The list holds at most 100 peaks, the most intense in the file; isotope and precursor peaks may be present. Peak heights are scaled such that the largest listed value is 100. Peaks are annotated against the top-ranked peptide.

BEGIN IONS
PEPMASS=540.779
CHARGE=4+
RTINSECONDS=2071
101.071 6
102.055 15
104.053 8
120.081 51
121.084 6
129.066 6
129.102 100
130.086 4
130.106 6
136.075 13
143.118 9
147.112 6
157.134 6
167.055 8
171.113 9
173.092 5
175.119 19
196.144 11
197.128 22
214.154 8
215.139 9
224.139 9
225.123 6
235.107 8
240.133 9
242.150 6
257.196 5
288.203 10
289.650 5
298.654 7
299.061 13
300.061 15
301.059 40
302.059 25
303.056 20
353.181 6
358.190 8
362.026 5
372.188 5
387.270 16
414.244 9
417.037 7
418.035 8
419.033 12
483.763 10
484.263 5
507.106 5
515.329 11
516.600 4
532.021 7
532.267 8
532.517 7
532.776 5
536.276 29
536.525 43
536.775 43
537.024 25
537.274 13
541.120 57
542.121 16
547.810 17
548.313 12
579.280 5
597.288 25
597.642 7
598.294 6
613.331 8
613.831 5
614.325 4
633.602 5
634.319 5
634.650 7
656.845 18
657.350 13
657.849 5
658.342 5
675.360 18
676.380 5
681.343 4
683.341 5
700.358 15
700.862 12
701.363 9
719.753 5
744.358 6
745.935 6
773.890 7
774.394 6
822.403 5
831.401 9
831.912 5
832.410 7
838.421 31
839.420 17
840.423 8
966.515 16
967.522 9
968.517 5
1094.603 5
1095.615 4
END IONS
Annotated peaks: 175.119: y1 +R; 288.203: y2 +I; 387.270: y3 +V; 515.329: y4 +Q; 675.360: y5 +C(cam); 838.421: y6 +Y; 966.515: y7 +K; 483.763: y7 2+; 1094.603: y8 +K; 547.810: y8 2+; 613.331: y9 2+ +M; 656.845: y10 2+ +S; 700.358: y11 2+ +S; 773.890: y12 2+ +F; 831.401: y13 2+ +D; 242.150: b2 +QL; 822.403: y13-H2O 2+; 224.139: b2-H2O; 225.123: b2-NH3; 353.181: b3-H2O; 597.288: b5-NH3; 298.654: b5-H2O 2+; 744.358: b6-NH3; 372.188: b6-H2O 2+; 101.071: a1; 214.154: a2; 536.276: prec-H2O 4+; 536.525: prec-NH3 4+; 235.107: internal FS; 257.196: internal KK; 102.055: imm(E); 104.053: imm(M); 120.081: imm(F); 136.075: imm(Y); 121.084: imm(F) M+1; 484.263: y7 2+ M+1; 536.775: prec-NH3 4+ M+1; 537.024: prec-NH3 4+ M+2; 537.274: prec-NH3 4+ M+3; 548.313: y8 2+ M+1; 598.294: b5-NH3 M+1; 613.831: y9 2+ M+1; 657.350: y10 2+ M+1; 657.849: y10 2+ M+2; 700.862: y11 2+ M+1; 701.363: y11 2+ M+2; 774.394: y12 2+ M+1; 839.420: y6 M+1; 840.423: y6 M+2; 967.522: y7 M+1; 968.517: y7 M+2; 1095.615: y8 M+1
Possible identities:
* QLEKDFSSMKKYC(cam)QVIR, near certain
Chemical formula: C94H154N26O28S2 | Explained intensity: 54% | Bonds covered: 14 of 16 | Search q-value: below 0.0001 | Protein match: Large ribosomal subunit protein uL3 (RPL3, P39023) | Residues: 145-161 | Organism: Homo sapiens | Order not fixed by the main ion series: Q1-L2, E3-K4

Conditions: The material is from Homo sapiens. Enzyme: trypsin. The spectra come from Orbitrap Exploris 240, and fragmentation was by HCD.